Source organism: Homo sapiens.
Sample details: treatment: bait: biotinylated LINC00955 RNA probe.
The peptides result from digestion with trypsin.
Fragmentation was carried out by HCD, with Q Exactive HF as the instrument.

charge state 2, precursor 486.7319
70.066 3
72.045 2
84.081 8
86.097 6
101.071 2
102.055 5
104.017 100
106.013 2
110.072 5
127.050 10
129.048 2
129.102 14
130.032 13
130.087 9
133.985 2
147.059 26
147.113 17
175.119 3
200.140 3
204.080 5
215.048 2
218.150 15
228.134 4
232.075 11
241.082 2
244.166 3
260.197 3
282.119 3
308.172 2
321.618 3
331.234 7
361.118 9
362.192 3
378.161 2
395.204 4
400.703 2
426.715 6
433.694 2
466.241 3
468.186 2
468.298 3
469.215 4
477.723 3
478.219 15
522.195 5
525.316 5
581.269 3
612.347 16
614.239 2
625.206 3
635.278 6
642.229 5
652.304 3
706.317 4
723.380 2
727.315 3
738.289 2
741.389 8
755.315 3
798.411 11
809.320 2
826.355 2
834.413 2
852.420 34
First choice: C(pam)GESGHLAK
Certainty: very likely, 90%
Molecular formula: C39H65N13O14S; Protein: CCHC-type zinc finger nucleic acid binding protein (CNBP, P62633); Residues: 57-65; Neutral mass: 971.449 Da; Order not fixed by the main ion series: none
Peak assignments:
70.066 3 "unassigned"
72.045 2 "unassigned"
84.081 8 "immonium K-NH3"
86.097 6 "immonium L/I"
101.071 2 "unassigned"
102.055 5 "immonium E"
104.017 100 "unassigned"
106.013 2 "unassigned"
110.072 5 "immonium H"
127.050 10 "unassigned"
129.048 2 "unassigned"
129.102 14 "y1-H2O+"
130.032 13 "unassigned"
130.087 9 "y1-NH3+"
133.985 2 "unassigned"
147.059 26 "a1+"
147.113 17 "y1+"
175.119 3 "unassigned"
200.140 3 "y2-H2O+"
204.080 5 "a2+"
215.048 2 "unassigned"
218.150 15 "y2+"
228.134 4 "unassigned"
232.075 11 "b2+"
241.082 2 "unassigned"
244.166 3 "unassigned"
260.197 3 "unassigned"
282.119 3 "int(SGH)"
308.172 2 "int(GHL)"
321.618 3 "b6++"
331.234 7 "y3+"
361.118 9 "b3+"
362.192 3 "y7-H2O++"
378.161 2 "b7++"
395.204 4 "int(SGHL)"
400.703 2 "unassigned"
426.715 6 "unassigned"
433.694 2 "unassigned"
466.241 3 "unassigned"
468.186 2 "unassigned"
468.298 3 "y4+"
469.215 4 "unassigned"
477.723 3 "p-H2O++"
478.219 15 "p-NH3++"
522.195 5 "unassigned"
525.316 5 "y5+"
581.269 3 "unassigned"
612.347 16 "y6+"
614.239 2 "a6+"
625.206 3 "unassigned"
635.278 6 "unassigned"
642.229 5 "b6+"
652.304 3 "unassigned"
706.317 4 "unassigned"
723.380 2 "y7-H2O+"
727.315 3 "a7+"
738.289 2 "unassigned"
741.389 8 "y7+"
755.315 3 "b7+"
798.411 11 "y8+"
809.320 2 "unassigned"
826.355 2 "b8+"
834.413 2 "unassigned"
852.420 34 "unassigned"